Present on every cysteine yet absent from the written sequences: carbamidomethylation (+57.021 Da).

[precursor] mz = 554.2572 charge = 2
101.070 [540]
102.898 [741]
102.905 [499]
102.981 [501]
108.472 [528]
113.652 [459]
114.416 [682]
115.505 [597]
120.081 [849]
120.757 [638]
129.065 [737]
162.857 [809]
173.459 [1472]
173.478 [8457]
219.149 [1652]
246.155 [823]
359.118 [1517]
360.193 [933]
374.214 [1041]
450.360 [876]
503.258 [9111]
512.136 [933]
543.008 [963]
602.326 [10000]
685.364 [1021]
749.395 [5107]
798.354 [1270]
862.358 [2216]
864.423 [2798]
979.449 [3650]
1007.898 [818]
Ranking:
- GADDFVEQAR, 99%
PTMs: none
Molecular formula: C46H70N14O18
Mass error: +0.5 ppm
Share of listed intensity explained: 62%
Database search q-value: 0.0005
Protein's organism: Schizosaccharomyces japonicus
Matched peaks: 246.16 y2 | 374.21 y3 | 503.26 y4 | 602.33 y5 | 749.40 y6 | 864.42 y7 | 979.45 y8 | 129.07 b2 | 359.12 b4 | 862.36 b8 | 101.07 a2 | 120.08 imm(F)

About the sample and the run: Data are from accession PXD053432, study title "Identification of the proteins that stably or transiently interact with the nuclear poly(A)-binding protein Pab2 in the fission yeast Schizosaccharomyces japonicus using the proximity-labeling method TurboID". The sample was taken from Schizosaccharomyces japonicus. Recorded for this sample: material: vegetative cells; genotype: parental strain (untagged); treatment: no bait (parental control); extract: streptavidin enrichment of biotinylated proteins. The protease used was trypsin. These are HCD spectra acquired on Orbitrap Fusion.